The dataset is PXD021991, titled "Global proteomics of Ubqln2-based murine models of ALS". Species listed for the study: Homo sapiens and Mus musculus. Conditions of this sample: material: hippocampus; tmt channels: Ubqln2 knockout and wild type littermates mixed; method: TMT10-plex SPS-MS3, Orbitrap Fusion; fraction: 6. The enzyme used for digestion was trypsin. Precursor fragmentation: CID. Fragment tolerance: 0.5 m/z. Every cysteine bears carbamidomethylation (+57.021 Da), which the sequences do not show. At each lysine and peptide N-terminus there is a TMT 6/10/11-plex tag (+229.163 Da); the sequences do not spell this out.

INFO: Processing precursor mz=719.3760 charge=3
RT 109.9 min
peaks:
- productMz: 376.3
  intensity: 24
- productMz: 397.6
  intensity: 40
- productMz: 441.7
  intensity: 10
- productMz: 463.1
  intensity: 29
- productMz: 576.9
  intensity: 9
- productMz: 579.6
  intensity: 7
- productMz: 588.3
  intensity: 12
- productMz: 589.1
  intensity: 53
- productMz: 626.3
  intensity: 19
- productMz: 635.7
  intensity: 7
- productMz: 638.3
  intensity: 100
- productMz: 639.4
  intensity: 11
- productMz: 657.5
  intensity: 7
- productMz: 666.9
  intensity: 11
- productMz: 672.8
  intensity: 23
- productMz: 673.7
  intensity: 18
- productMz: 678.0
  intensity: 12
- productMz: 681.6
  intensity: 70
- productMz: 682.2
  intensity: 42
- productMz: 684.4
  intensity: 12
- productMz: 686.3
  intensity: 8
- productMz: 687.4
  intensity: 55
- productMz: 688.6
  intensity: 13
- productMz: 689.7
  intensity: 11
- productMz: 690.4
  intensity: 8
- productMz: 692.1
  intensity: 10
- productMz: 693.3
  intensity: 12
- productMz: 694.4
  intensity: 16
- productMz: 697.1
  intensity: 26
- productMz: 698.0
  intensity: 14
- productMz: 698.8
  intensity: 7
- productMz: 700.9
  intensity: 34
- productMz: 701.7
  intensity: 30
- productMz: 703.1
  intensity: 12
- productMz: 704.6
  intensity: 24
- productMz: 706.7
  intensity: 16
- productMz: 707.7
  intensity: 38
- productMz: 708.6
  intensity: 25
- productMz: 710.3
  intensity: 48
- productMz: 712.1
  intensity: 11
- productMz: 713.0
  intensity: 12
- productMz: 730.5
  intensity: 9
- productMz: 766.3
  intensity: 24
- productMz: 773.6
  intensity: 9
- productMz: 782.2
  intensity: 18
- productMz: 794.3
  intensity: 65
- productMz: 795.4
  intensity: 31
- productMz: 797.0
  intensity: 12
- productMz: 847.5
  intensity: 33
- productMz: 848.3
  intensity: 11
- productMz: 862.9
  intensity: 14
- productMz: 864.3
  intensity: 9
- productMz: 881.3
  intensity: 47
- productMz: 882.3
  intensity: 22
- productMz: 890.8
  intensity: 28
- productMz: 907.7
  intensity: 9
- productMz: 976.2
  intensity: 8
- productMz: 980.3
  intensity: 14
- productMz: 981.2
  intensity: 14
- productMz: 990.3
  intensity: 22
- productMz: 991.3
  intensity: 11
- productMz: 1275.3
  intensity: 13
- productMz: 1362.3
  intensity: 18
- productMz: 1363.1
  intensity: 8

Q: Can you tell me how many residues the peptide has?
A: Number of residues: 15.

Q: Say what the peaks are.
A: 463.1 is y2 +SK; 626.3 is y3 +Y; 794.3 is y5 +PA; 397.6 is y5++; 881.3 is y6 +S; 980.3 is y7 +V; 990.3 is b7; 589.1 is b8++ +W; 1275.3 is b9 +V; 638.3 is b9++; 681.6 is b10++ +S; 730.5 is b11++ +P; 766.3 is b12++ +A; 847.5 is b13++ +Y; 890.8 is b14++ +S; 864.3 is y6-NH3; 712.1 is b5-H2O; 579.6 is b8-H2O++; 672.8 is b10-H2O++; 795.4 is y5 M+1; 882.3 is y6 M+1; 991.3 is b7 M+1

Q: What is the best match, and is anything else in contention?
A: AAEDNPYWVSPAYSK
Assignment confidence: almost certain

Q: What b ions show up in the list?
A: b7, b8, b9, b10, b11, b12, b13 and b14.

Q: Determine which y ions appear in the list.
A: y2, y3, y5, y6 and y7.